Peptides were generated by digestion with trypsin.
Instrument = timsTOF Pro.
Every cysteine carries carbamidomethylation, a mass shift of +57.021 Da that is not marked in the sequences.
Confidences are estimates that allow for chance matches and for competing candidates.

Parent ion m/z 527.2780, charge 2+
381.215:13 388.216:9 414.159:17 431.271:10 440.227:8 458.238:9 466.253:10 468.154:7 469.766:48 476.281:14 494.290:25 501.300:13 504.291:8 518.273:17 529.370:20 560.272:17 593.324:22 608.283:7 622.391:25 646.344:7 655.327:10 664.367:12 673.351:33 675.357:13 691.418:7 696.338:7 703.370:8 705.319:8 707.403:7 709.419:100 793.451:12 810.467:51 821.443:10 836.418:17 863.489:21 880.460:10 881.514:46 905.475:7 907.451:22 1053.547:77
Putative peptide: DGATSKIYAK
Match confidence: 0.99
Runners-up: none close
Modified residues: none
Elemental formula: C46H76N12O16
Theoretical neutral mass: 1052.5502 Da
Share of listed intensity explained: 61%
Bonds covered: 9 of 9
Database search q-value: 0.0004
Neutral mass: 1052.541 Da
Order taken from the database: none
Interpreted peaks: 381.215: y3, 494.290: y4, 622.391: y5, 709.419: y6, 810.467: y7, 881.514: y8, 469.766: y9^2+, 560.272: b6, 673.351: b7, 836.418: b8, 907.451: b9, 691.418: y6-H2O, 793.451: y7-NH3, 863.489: y8-H2O, 414.159: b5-H2O, 518.273: prec-H2O^2+, 388.216: internal ATSK